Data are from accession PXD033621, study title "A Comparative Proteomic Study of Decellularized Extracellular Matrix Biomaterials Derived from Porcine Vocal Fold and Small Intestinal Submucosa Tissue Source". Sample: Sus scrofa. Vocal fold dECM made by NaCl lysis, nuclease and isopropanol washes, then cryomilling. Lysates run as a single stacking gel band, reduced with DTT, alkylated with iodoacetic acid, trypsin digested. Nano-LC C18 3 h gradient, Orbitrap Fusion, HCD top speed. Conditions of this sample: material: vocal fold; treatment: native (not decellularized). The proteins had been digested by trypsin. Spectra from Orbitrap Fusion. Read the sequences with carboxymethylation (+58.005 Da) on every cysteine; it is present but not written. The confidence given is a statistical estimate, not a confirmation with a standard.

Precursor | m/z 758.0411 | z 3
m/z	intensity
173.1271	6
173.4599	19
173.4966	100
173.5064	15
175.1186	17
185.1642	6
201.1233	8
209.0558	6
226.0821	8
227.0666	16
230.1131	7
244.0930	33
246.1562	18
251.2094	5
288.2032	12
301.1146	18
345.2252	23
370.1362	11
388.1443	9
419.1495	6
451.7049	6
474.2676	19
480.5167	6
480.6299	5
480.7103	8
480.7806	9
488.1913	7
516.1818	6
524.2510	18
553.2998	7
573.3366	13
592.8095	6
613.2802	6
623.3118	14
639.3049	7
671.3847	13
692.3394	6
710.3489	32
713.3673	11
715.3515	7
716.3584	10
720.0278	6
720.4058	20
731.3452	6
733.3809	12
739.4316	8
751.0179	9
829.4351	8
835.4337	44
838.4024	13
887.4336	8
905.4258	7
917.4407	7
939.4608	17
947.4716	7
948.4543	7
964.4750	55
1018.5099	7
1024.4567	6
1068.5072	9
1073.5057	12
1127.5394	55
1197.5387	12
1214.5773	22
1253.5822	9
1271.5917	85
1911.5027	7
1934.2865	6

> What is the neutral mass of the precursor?
With 1.00728 as the proton mass, (m/z − 1.00728) × 3 = 2271.101 Da.

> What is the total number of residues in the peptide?
Residue count: 20.

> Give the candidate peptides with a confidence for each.
ATLGYNILTQEETQSVYDAR
Estimated confidence: almost certain, 99%

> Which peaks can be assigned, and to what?
175.1186: y1 +R
246.1562: y2 +A
524.2510: y4 +YD
623.3118: y5 +V
710.3489: y6 +S
838.4024: y7 +Q
939.4608: y8 +T
1068.5072: y9 +E
1197.5387: y10 +E
733.3809: b7
692.3394: y6-H2O
716.3584: b7-NH3
829.4351: b8-NH3
Likely interfering peptide: DQGSYEDFVEGLR/2 at m/z 757.84, with b2 244.0930, y2 288.2032, b3 301.1146, y3 345.2252, b4 388.1443, y4 474.2676, y5 573.3366, y6 720.4058, y7 835.4337, y8 964.4750, y9 1127.5394, y10 1214.5773, y11 1271.5917